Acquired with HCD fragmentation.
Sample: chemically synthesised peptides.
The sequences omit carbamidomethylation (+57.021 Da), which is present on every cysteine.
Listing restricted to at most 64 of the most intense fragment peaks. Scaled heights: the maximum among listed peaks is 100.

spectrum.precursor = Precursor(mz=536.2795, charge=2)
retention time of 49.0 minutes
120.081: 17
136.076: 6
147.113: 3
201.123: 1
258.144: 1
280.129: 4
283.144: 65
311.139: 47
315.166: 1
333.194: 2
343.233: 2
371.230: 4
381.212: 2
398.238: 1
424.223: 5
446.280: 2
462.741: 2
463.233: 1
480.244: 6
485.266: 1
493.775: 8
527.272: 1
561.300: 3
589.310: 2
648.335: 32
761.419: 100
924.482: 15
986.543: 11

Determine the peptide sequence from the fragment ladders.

The precursor ion (m/z 536.2795, charge 2+) has a neutral mass of 1070.544 Da.

y series (read from the C-terminus; start 19.018, water plus a proton):
y1 147.113: +128.095 = K
y2 333.194: +186.081 = W
y3 446.280: +113.086 = L/I
y4 561.300: +115.020 = D
y5 648.335: +87.035 = S
y6 761.419: +113.084 = L/I
y7 924.482: +163.063 = Y
From the last y ion up to MH+: 147.07 = F

Reading from the N-terminal end, the b series starts at a proton (1.007):
b2 311.139: +310.132 = a gap that could be F + Y
b3 424.223: +113.084 = L/I

FYISDLWK matches; calculated mass 1070.544 Da. The masses do not tell L from I, so that choice is not read from the ladders.

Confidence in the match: 0.99
Peaks accounted for:
761.419 → y6
283.144 → a2
311.139 → b2
648.335 → y5
120.081 → imm F
924.482 → y7
136.076 → imm Y
424.223 → b3
561.300 → y4
147.113 → y1
333.194 → y2
462.741 → y7++
446.280 → y3
381.212 → y6++
201.123 → int IS
527.272 → prec-H2O++